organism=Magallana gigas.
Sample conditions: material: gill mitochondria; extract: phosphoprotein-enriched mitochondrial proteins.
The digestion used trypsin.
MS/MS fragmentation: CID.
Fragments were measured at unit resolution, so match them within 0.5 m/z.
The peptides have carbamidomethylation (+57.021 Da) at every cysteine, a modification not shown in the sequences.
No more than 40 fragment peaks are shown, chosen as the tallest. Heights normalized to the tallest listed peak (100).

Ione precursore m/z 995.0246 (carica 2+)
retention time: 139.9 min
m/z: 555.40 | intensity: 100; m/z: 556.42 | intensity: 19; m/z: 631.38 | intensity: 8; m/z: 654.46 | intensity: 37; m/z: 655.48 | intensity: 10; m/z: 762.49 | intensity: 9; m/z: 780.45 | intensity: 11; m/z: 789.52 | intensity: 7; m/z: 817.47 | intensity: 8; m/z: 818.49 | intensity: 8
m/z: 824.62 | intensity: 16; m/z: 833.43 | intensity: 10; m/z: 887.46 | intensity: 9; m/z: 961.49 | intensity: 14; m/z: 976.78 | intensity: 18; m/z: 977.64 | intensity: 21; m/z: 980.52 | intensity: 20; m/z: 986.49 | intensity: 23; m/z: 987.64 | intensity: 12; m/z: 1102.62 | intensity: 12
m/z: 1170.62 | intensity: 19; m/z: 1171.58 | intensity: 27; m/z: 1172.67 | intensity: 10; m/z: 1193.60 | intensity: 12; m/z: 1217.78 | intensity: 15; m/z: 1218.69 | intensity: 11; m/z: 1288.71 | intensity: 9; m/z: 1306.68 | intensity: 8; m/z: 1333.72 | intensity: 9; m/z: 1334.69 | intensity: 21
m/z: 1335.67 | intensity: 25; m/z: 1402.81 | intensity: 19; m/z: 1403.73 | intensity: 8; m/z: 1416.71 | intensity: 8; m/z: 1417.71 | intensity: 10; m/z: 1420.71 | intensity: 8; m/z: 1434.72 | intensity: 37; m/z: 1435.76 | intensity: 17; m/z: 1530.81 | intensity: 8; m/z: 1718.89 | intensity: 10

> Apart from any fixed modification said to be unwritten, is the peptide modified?
No, none to report.

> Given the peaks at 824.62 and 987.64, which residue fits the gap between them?
Gap: 163.02 | Match: tyrosine (Y) | Residue mass: 163.06

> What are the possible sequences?
TPFLQNADDYGIVPGLLR (prob. 0.99)

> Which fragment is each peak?
- y5, 555.40
- y5+i, 556.42
- y6, 654.46
- y6+i, 655.48
- y8, 824.62
- b8, 887.46
- y9, 987.64
- y10, 1102.62
- y11, 1217.78
- y11+i, 1218.69
- y12, 1288.71
- b12, 1335.67
- y13, 1402.81
- y13+i, 1403.73
- b13-H2O, 1416.71
- b13-NH3, 1417.71
- b13, 1434.72
- b13+i, 1435.76
- y14, 1530.81

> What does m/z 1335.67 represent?
m/z 1335.67 = b12; the first 12 residues (TPFLQNADDYGI), charge 1+.

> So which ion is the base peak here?
The ion at m/z 555.40 is y5, corresponding to the last 5 residues (PGLLR), charge 1+.

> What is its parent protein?
Reticulon-4-interacting protein 1-like protein, mitochondrial (CGI_10013310, K1Q3I0), residues 312 to 329; it is shared, with other genes numbering 3.